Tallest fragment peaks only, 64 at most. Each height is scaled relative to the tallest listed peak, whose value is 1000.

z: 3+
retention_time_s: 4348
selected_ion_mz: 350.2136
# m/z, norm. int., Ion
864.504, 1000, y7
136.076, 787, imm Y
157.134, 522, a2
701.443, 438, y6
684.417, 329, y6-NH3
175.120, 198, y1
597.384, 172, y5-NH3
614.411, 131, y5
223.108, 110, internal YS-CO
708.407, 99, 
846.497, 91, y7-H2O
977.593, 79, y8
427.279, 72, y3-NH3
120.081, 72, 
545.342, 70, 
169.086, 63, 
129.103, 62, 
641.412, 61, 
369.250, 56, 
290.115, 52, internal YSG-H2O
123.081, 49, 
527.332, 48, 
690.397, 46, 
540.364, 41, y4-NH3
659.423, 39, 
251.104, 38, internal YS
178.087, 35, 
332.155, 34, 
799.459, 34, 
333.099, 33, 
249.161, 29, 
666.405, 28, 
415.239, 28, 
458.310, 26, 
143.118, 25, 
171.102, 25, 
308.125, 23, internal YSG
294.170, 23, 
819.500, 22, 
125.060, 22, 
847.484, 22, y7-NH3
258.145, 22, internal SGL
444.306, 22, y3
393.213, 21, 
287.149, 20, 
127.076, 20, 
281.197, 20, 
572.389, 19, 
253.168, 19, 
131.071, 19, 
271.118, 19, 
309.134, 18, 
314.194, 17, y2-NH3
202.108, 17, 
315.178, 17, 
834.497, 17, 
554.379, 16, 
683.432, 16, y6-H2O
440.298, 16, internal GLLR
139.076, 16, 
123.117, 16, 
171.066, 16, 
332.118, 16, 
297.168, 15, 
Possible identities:
* AIYSGLLRR 99%
Modified residues: none | Elemental formula: C47H81N15O12 | Monoisotopic mass: 1047.6189 Da | Error: +0.1 ppm | Bonds covered: 6 of 8 | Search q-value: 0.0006 | Protein match: Serine dehydratase-like (SDSL, Q96GA7) | Protein's organism: Homo sapiens | Precursor neutral mass: 1047.619 Da

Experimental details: Source organism: Homo sapiens. Experimental condition: material: lung tumor tissue; clinical group: non-small cell lung carcinoma; extract: MHC class I immunoprecipitation (W6/32), eluted peptides. The samples were not digested with a protease. The measurements were made on orbitrap.